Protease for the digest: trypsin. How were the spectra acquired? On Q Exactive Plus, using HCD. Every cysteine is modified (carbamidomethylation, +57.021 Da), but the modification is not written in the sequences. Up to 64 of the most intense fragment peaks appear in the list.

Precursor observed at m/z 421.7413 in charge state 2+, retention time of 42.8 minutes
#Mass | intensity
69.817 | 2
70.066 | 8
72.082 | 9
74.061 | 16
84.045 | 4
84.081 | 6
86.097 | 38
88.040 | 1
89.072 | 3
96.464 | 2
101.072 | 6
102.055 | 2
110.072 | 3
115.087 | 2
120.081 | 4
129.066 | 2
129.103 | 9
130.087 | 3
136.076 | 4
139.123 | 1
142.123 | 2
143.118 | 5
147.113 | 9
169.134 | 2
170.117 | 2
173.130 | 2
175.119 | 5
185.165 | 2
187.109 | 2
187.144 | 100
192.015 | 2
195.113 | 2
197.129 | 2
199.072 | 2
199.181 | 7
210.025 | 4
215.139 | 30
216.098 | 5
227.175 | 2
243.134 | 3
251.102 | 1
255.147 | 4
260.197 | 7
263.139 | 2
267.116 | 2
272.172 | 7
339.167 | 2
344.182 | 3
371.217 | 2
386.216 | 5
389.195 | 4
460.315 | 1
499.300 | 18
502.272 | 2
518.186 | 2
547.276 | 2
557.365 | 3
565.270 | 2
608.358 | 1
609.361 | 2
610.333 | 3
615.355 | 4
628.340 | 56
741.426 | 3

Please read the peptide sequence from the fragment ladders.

From precursor m/z 421.7413 and charge 2+, the neutral mass comes to 841.468 Da.

y series read C-terminus first; origin at water plus a proton (19.018):
y1 175.119: +156.101 = R
y2 272.172: +97.053 = P
y3 386.216: +114.044 = N
y4 499.300: +113.084 = L/I
y5 628.340: +129.040 = E
y6 741.426: +113.086 = L/I
Delta mass, final y ion to intact peptide (MH+): 101.05 = T

b series (read from the N-terminus; start 1.007, a proton):
b2 215.139: +214.132 = maybe L/I + T; order not shown
b3 344.182: +129.043 = E

Assigned peptide TLELNPR, theoretical mass 841.466 Da. Note that the steps do not separate L from I.

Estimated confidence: 0.99
Peak labels: 187.144 [a2]; 628.340 [y5]; 86.097 [imm(L/I)]; 215.139 [b2]; 499.300 [y4]; 74.061 [a1]; 70.066 [imm(P)]; 272.172 [y2]; 386.216 [y3]; 175.119 [y1]; 84.045 [imm(E-H2O)]; 255.147 [y2-NH3]; 741.426 [y6]; 344.182 [b3]; 243.134 [internal LE]; 610.333 [y5-H2O]; 197.129 [b2-H2O]; 102.055 [imm(E)]; 371.217 [y6++]